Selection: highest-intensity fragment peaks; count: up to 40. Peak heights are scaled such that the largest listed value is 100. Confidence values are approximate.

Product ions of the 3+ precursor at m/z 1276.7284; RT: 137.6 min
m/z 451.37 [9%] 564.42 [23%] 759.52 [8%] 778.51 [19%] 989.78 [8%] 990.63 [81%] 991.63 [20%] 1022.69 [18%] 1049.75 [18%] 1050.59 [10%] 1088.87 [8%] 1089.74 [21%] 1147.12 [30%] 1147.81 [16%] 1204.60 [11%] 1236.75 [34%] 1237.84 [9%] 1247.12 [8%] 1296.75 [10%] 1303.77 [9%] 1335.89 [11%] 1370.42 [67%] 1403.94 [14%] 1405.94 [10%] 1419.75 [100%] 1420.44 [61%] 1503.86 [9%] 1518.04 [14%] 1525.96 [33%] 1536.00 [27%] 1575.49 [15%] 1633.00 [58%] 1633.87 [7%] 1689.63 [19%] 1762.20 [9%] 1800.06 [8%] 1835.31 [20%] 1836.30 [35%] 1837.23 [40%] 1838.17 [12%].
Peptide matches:
#1 [TMTpro]-LK[TMTpro]GDVDVSLPEVEGEMK[TMTpro]VPDVDIK[TMTpro] | 99%
Modifications: a TMTpro tag on the N-terminus, a TMTpro tag on K2, a TMTpro tag on K17 and a TMTpro tag on K24
Elemental formula: C146[13C]28H291N31[15N]8O52S
Share of listed intensity explained: 71%
Bond coverage: 12 of 23
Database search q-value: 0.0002
Protein's organism: Homo sapiens
Annotated peaks:
1419.75 b(18)^2
990.63 y(6)
1370.42 b(17)^2
1633.00 b(10) or b(22)^2
1236.75 b(6)
1525.96 b(20)^2
1147.12 y(15)^2
1536.00 b(9)
564.42 y(2)
1089.74 y(7)
991.63 y(6) 13C
1689.63 b(23)^2
778.51 y(4)
1022.69 b(4)
1575.49 b(21)^2
1403.94 y(20)^2
1518.04 b(9)-H2O
1335.89 b(7)
1405.94 b(8)-NH3
1296.75 y(18)^2
1762.20 b(11)
1237.84 b(6) 13C
451.37 y(1)
1247.12 y(17)^2
1088.87 b(15)^2

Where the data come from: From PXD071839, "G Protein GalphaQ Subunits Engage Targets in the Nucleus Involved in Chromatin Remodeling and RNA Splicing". Sample organism: Homo sapiens. Recorded for this sample: strain: HEK293A; material: cells; extract: streptavidin pulldown of biotinylated proteins; multiplexed conditions: Galphaq(Q209L)-TurboID, Galphaq(wild type)-TurboID, TurboID-CaaX control. Digestion enzyme: trypsin. The spectra come from Orbitrap Fusion, and fragmentation was by CID. The fragment scans are low resolution (about ±0.5 m/z).